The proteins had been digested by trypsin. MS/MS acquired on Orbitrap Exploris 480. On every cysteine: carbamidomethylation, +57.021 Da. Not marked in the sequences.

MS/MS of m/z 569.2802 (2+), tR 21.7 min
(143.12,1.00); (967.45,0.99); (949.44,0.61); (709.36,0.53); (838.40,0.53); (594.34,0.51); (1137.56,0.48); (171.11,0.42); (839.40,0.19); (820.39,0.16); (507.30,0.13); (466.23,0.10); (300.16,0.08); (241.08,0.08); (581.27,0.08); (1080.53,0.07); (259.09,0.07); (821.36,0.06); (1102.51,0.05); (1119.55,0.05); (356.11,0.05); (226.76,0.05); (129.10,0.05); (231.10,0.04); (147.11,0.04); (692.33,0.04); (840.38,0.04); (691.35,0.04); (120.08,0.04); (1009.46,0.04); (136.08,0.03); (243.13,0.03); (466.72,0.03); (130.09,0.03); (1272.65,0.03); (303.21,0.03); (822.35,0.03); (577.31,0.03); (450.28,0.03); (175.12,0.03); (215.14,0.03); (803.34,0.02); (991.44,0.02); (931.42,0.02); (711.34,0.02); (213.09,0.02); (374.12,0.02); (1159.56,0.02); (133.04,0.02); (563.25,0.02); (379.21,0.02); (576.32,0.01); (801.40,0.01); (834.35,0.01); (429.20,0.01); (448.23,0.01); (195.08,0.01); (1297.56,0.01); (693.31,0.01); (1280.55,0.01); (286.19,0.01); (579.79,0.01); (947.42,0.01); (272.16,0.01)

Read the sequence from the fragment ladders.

Precursor neutral mass is 1136.546 Da (m/z 569.2802, charge state 2+).

y ions: C-terminus first, starting mass water plus a proton (19.018):
y1 147.11: +128.09 = K
y2 303.21: +156.10 = R
y3 450.28: +147.07 = F
y4 507.30: +57.02 = G
y5 594.34: +87.04 = S
y6 709.36: +115.02 = D
y7 838.40: +129.04 = E
y8 967.45: +129.05 = E
y9 1080.53: +113.08 = L/I
Interval from the last y ion to the full peptide (MH+): 57.02 = G

b ions in order from the N-terminus, measured from a proton (1.007):
b2 171.11: +170.10 = a gap that could be A + V, or G + L/I
b3 300.16: +129.05 = E
b4 429.20: +129.04 = E
b ion 991.44: +562.24 = unidentified residues
From the end of the b ladder to the whole peptide (MH+, less water): 128.10 = K

The peptide matched here is GLEEDSGFRK; its mass is calculated as 1136.546 Da. The masses do not tell L from I, so that choice is not read from the ladders.

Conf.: almost certain, 99%
Annotation:
  147.11 y1
  303.21 y2
  450.28 y3
  507.30 y4
  594.34 y5
  709.36 y6
  838.40 y7
  967.45 y8
  1080.53 y9
  171.11 b2
  300.16 b3
  429.20 b4
  991.44 b9
  129.10 y1-H2O
  130.09 y1-NH3
  286.19 y2-NH3
  576.32 y5-H2O
  577.31 y5-NH3
  691.35 y6-H2O
  820.39 y7-H2O
  949.44 y8-H2O
  143.12 a2
  272.16 a3
  1137.56 p
  215.14 int(LE-CO)
  231.10 int(EE-CO)
  241.08 int(EE-H2O)
  243.13 int(LE)
  259.09 int(EE)
  356.11 int(EED-H2O)
  374.12 int(EED)
  448.23 int(SGFR)
  120.08 immonium F